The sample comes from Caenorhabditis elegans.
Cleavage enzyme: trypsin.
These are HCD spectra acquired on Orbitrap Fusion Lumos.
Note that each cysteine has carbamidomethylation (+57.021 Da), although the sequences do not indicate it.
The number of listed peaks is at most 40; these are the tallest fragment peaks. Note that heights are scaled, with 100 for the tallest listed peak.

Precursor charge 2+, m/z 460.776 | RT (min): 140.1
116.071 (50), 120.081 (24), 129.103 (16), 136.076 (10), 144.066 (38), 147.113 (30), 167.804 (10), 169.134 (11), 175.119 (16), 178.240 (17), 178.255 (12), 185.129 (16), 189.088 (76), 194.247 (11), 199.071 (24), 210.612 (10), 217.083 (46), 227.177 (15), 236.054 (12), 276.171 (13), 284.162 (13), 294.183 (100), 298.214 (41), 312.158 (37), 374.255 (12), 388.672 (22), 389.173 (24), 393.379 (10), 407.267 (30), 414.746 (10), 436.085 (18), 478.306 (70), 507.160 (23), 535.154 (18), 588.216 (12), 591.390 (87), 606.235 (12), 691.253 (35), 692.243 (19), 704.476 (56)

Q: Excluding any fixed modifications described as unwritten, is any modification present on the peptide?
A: No.

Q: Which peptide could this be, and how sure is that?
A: DTLLAIFK
Certainty: 0.99
Also possible: nothing close

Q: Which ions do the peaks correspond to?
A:
120.08 imm. F
129.10 y1-18
147.11 y1
185.13 LA internal
189.09 a2
199.07 b2-18
217.08 b2
227.18 LL internal
276.17 y2-18
294.18 y2
298.21 LLA internal
312.16 b3-18
407.27 y3
478.31 y4
591.39 y5
704.48 y6